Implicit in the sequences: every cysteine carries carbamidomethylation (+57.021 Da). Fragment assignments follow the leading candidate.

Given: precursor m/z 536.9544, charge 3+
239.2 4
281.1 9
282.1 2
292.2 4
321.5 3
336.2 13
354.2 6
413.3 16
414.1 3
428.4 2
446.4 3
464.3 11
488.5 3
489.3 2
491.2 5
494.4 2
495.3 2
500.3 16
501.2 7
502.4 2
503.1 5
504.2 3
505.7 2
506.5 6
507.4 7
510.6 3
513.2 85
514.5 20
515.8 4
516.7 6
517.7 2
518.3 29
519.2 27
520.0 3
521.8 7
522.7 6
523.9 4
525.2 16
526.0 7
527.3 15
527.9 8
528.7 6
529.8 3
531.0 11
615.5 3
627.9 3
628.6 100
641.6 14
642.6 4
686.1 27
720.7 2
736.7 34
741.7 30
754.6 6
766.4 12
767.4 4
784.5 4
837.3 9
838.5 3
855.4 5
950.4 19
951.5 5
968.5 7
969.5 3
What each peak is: y4 at 513.2 | y5 at 641.6 | y6 at 754.6 | y7 2+ at 413.3 | y9 2+ at 506.5 | y11 2+ at 628.6 | y12 2+ at 686.1 | y13 2+ at 736.7 | b2 at 239.2 | b3 at 354.2 | b8 at 855.4 | b8 2+ at 428.4 | b9 at 968.5 | b3-H2O at 336.2 | b7-H2O at 766.4 | b8-H2O at 837.3 | b9-H2O at 950.4 | precursor-H2O 3+ at 531.0 | y5 isotope at 642.6 | b7-H2O isotope at 767.4 | b8-H2O isotope at 838.5 | b9-H2O isotope at 951.5 | b9 isotope at 969.5
ID: HTDPFGEALKPIQR
Probability: 99%
Runners-up: none
Molecular formula: C72H113N21O21
Calculated mass: 1607.8420 Da
Precursor mass error: -0.4 ppm
Bond coverage: 8 of 13
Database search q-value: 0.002
Source protein: Flavin adenine dinucleotide synthase (FAD1, P38913)
Position in protein: 167-180
Organism: Saccharomyces cerevisiae
Observed mass: 1607.841 Da
Residues the ladder does not order: P4-F5, G6-E7, P11-R14

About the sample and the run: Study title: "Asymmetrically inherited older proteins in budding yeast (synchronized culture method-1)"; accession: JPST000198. Origin (species): Saccharomyces cerevisiae. Recorded for this sample: material: daughter cells; treatment: alpha-factor synchronization; time: one cell cycle after G1 release; fraction: fraction 13. Protease: trypsin. The spectra were recorded on LTQ Orbitrap. Low-resolution MS/MS; allow 0.5 m/z on fragment masses.